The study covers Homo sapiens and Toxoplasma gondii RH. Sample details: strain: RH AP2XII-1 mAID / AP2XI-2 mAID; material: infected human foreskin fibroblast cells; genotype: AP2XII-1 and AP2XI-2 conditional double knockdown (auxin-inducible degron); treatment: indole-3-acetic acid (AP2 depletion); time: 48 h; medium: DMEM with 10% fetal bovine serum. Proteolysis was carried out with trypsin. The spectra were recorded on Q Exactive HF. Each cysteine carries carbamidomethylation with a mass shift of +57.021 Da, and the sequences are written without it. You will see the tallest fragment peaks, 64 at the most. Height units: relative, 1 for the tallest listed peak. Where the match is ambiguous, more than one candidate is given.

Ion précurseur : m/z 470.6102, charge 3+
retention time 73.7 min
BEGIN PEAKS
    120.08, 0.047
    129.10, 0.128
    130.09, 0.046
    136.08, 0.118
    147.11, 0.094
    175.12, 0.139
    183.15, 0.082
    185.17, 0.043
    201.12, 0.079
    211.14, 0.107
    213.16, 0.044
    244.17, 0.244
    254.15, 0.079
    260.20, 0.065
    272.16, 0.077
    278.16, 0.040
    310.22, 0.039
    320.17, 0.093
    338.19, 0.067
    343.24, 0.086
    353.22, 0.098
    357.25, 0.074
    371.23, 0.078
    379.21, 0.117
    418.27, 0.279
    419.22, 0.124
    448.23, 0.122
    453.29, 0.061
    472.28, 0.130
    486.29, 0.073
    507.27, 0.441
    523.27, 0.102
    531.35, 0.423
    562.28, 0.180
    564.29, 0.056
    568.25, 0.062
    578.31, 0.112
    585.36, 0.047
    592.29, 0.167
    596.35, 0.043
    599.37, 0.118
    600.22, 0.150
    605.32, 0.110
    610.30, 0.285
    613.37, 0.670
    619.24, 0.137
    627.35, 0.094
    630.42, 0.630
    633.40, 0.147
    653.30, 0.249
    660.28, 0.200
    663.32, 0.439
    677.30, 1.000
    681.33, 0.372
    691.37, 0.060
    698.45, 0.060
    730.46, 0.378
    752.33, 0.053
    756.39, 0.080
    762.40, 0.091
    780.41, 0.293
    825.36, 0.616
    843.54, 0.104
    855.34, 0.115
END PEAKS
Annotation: y1 147.11, y2 260.20, y4 418.27, y5 531.35, y6 630.42, b2 201.12, b3 338.19, b5 523.27, b6 610.30, b7 681.33, b8 780.41, y1-H2O 129.10, y1-NH3 130.09, y12-H2O^2+ 596.35, b3-H2O 320.17, b6-H2O 592.29, b7-H2O 663.32, internal VLSA 371.23
Likeliest peptide: LSHANSAVVLSAIK
How sure: 99%
Mods: none; Chemical formula: C62H108N18O19; Calculated mass: 1408.8038 Da; Precursor mass error: +3.5 ppm; Explained intensity: 34%; Cleavages seen: 10 of 13; Observed mass: 1408.809 Da